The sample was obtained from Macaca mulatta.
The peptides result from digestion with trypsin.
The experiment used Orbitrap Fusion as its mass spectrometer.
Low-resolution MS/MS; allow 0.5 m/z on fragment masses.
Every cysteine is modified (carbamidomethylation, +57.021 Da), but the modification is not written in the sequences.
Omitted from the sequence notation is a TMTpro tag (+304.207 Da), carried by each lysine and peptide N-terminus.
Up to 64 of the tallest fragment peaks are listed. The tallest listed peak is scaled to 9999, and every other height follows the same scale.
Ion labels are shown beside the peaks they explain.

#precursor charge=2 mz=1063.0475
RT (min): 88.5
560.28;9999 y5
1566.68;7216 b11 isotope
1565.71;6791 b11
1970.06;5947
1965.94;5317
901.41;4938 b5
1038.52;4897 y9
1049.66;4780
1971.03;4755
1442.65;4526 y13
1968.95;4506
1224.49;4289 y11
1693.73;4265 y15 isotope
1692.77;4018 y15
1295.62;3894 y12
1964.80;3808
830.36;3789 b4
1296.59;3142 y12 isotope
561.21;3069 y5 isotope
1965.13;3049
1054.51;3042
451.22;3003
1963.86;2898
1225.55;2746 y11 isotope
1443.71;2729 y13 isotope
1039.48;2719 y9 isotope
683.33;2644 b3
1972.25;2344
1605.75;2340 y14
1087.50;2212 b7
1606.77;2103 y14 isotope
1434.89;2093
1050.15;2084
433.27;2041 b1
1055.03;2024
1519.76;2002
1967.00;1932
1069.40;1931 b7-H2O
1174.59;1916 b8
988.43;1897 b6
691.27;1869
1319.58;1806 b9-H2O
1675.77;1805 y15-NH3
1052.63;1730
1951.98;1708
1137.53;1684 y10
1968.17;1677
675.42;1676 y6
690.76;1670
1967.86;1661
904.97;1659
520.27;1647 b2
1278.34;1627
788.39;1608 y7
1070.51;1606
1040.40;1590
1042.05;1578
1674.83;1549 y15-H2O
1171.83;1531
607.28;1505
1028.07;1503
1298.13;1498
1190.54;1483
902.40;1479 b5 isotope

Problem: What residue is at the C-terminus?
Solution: Arginine, i.e. R.

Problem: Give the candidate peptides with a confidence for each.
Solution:
1) QSYFASVSYLDTQVGR 99%

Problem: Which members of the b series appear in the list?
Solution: b1, b2, b3, b4, b5, b6, b7, b8 and b11.

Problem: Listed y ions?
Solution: y5, y6, y7, y9, y10, y11, y12, y13, y14 and y15.

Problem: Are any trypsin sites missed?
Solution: No missed sites.

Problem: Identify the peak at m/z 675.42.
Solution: m/z 675.42 is identified as y6, representing the last 6 residues (DTQVGR), charge 1+.